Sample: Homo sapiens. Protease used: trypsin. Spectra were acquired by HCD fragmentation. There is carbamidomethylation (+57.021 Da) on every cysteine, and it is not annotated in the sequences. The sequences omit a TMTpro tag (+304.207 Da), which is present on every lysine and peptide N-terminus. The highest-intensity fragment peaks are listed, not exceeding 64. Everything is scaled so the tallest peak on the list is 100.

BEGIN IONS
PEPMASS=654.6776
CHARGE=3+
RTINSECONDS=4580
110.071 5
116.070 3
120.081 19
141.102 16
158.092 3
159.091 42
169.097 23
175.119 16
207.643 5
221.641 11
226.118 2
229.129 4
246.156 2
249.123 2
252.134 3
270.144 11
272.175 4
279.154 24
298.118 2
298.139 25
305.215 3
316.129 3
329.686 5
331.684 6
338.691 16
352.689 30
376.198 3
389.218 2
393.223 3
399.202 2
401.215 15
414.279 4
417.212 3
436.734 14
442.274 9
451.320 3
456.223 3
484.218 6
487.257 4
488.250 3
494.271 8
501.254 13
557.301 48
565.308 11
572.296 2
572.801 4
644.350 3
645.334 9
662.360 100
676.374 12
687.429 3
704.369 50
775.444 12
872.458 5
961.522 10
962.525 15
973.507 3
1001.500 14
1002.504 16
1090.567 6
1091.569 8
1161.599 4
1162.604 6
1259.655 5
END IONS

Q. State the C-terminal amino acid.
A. Arginine (R)

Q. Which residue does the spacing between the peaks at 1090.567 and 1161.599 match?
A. Gap 71.032: alanine (A), residue mass 71.037.

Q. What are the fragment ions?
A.
  175.119 y1 +R
  246.156 y2 +A
  393.223 y3 +F
  494.271 y4 +T
  565.308 y5 +A
  662.360 y6 +P
  331.684 y6 2+
  775.444 y7 +I
  961.522 y8 +W
  1090.567 y9 +E
  1161.599 y10 +A
  442.274 b1 +H
  221.641 b1 2+
  557.301 b2 +D
  279.154 b2 2+
  704.369 b3 +F
  352.689 b3 2+
  401.215 b4 2+ +P
  872.458 b5 +A
  436.734 b5 2+
  1001.500 b6 +E
  501.254 b6 2+
  158.092 y1-NH3
  229.129 y2-NH3
  376.198 y3-NH3
  644.350 y6-H2O
  645.334 y6-NH3
  572.296 y10-H2O 2+
  270.144 b2-H2O 2+
  414.279 a1
  676.374 a3
  973.507 a6
  141.102 internal PA-CO
  169.097 internal PA
  249.123 internal TF
  298.118 internal EW-H2O
  298.139 internal PAE
  316.129 internal EW
  417.212 internal PATF
  484.218 internal PAEW
  488.250 internal PATFA
  110.071 imm. H
  120.081 imm. F
  159.091 imm. W
  305.215 intact tag
  1002.504 b6 isotope

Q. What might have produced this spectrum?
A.
- HDFPAEWIPATFAR - 99%

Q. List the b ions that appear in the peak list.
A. b1, b2, b3, b4, b5 and b6.

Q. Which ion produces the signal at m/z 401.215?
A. Ion b4 2+ is the peak at m/z 401.215: the first 4 residues (HDFP), charge 2+.